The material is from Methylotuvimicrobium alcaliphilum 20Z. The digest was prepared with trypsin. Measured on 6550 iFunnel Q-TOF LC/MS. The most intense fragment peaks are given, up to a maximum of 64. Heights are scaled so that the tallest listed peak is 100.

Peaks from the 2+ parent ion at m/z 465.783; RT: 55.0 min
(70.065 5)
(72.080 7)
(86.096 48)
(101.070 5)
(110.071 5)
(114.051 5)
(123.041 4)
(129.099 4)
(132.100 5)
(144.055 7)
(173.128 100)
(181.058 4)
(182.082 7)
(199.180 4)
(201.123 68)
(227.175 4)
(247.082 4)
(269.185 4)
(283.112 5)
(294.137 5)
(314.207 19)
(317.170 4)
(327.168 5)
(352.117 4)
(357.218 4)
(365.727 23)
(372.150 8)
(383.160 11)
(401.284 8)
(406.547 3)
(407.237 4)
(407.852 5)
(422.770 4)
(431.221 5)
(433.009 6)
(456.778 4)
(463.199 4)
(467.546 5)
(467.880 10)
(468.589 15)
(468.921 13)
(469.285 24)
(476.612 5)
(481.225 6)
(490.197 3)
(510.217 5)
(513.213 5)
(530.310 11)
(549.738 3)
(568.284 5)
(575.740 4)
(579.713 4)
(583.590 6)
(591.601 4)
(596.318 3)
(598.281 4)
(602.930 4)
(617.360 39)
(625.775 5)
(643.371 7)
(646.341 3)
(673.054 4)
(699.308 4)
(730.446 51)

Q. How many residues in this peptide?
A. Number of residues: 8.

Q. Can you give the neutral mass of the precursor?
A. It comes to 929.551 Da, via (m/z − 1.00728) × 2.

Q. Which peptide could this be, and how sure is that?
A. {"SILSELLR": "90%"}

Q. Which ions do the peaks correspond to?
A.
- 173.128: a2
- 201.123: b2
- 730.446: y6
- 86.096: imm L/I
- 617.360: y5
- 365.727: y6^2
- 314.207: b3
- 401.284: y3
- 643.371: b6
- 227.175: int IL
- 199.180: int IL-28
- 456.778: precursor-18^2

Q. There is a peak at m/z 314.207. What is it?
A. m/z 314.207 is identified as b3, representing the first 3 residues (SIL), charge 1+.

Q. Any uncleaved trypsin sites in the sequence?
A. None present.

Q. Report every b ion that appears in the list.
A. b2, b3 and b6.